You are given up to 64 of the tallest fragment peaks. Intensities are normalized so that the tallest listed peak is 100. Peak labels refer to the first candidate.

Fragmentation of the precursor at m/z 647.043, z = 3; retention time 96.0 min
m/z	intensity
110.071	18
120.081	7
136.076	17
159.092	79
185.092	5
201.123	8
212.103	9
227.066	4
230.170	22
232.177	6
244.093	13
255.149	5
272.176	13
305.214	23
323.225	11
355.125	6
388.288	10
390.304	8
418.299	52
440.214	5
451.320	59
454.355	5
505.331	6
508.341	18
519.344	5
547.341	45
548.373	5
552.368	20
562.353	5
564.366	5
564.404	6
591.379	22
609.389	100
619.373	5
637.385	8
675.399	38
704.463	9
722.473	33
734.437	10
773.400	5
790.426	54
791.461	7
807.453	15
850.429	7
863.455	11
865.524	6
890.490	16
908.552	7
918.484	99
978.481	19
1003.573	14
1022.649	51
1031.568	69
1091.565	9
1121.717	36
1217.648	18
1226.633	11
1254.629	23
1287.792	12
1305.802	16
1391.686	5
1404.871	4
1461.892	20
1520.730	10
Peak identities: 451.320 is y1, 552.368 is y2, 609.389 is y3, 722.473 is y4, 908.552 is y5, 418.299 is b1, 547.341 is b2, 675.399 is b3, 790.426 is b4, 918.484 is b5, 1031.568 is b6, 1217.648 is b7, 591.379 is y3-H2O, 704.463 is y4-H2O, 773.400 is b4-NH3, 390.304 is a1, 519.344 is a2, 890.490 is a5, 1003.573 is a6, 244.093 is internal QD, 159.092 is imm(W), 305.214 is cleaved tag
Candidate: [TMTpro]-LEQDQLWIGTK[TMTpro]
Chance of being right: 99%
Next best: none found
Mods: a TMTpro tag on the N-terminus and a TMTpro tag on K11
Elemental formula: C76[13C]14H145N17[15N]4O25
Intensity explained: 62%
Source protein: Ubiquitin domain-containing protein UBFD1 (Ubfd1, Q78JW9)
Residues: 294-304
Protein's organism: Mus musculus

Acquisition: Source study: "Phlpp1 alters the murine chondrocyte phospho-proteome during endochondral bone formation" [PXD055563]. The origin of the sample is Mus musculus. The sample: material: chondrocytes; extract: total protein (unenriched); fraction: 07. enzyme=trypsin. Source instrument: Orbitrap Fusion Lumos.